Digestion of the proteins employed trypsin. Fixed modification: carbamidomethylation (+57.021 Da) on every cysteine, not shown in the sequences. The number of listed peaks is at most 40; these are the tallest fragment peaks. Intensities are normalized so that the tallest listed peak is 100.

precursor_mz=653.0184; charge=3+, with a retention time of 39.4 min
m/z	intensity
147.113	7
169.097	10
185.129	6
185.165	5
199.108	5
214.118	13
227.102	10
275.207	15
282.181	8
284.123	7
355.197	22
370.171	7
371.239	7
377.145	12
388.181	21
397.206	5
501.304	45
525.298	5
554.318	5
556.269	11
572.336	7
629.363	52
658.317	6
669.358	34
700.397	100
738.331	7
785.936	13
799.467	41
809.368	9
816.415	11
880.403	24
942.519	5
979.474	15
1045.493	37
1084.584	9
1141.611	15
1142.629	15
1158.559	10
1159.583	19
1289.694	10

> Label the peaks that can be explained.
147.113 y1 +K
275.207 y2 +K
501.304 y4 +PE
572.336 y5 +A
629.363 y6 +G
700.397 y7 +A
799.467 y8 +V
1084.584 y11 +GDL
1141.611 y12 +G
388.181 b4
556.269 b6 +PA
669.358 b7 +L
816.415 b8 +F
1045.493 b11 +GGD
1158.559 b12 +L
370.171 b4-H2O
169.097 PA internal
185.129 AL internal
199.108 PE-CO internal
227.102 PE internal
282.181 PAL internal
284.123 DPA internal
355.197 PEK internal
377.145 FGGD internal
397.206 DPAL internal

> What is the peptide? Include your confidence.
GSKDPALFGGDLVAGAPEKK
Certainty: 0.99

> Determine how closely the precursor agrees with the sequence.
m/z calculated: 653.0178. Resulting error: +0.9 ppm.

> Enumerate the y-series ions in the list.
y1, y2, y4, y5, y6, y7, y8, y11 and y12.

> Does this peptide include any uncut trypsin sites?
Missed sites: 2, after K3 and K19.

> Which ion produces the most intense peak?
For m/z 700.397, the assignment is y7: the last 7 residues (AGAPEKK), charge 1+.